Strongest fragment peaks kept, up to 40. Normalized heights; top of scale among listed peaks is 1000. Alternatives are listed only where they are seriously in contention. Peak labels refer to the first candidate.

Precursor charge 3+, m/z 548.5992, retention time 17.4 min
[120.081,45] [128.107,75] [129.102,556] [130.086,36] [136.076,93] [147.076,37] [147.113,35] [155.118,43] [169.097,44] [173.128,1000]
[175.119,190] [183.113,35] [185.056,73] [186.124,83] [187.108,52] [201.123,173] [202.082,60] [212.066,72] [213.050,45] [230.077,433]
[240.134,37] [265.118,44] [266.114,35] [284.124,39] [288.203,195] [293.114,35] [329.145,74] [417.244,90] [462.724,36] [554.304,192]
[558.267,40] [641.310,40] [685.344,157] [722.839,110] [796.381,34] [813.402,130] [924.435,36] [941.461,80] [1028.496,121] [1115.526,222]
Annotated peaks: 169.097 internal VS-H2O | 173.128 a_2 | 175.119 y_1 | 183.113 b_2-H2O | 187.108 internal VS | 201.123 b_2 | 202.082 internal DN-CO | 230.077 internal DN | 288.203 y_2 | 329.145 internal VDN | 417.244 y_3 | 462.724 y_7-NH3^2+ | 554.304 y_4 | 558.267 y_9^2+ | 685.344 y_5 | 796.381 y_6-NH3 | 813.402 y_6 | 924.435 y_7-NH3 | 941.461 y_7 | 1028.496 y_8 | 1115.526 y_9
Candidate: TVDNVSSQQMHEIR
Estimated probability: 0.99
Modifications: none
Molecular formula: C66H110N22O25S
Calculated mass: 1642.7733 Da
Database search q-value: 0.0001
Neutral mass: 1642.776 Da
Termini: one end was not made by the enzyme

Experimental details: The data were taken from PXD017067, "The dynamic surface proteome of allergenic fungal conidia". Live conidia washed in ammonium bicarbonate, shaved with trypsin for 5 min, filtered and dried; secreted proteins purified by C4 SPE and digested. Nano-RSLC C18 reversed-phase, Q Exactive Plus/HF, positive mode, Top10 DDA with HCD. Sample details: organism: Alternaria alternata; material: resting conidia. The digesting enzyme was trypsin.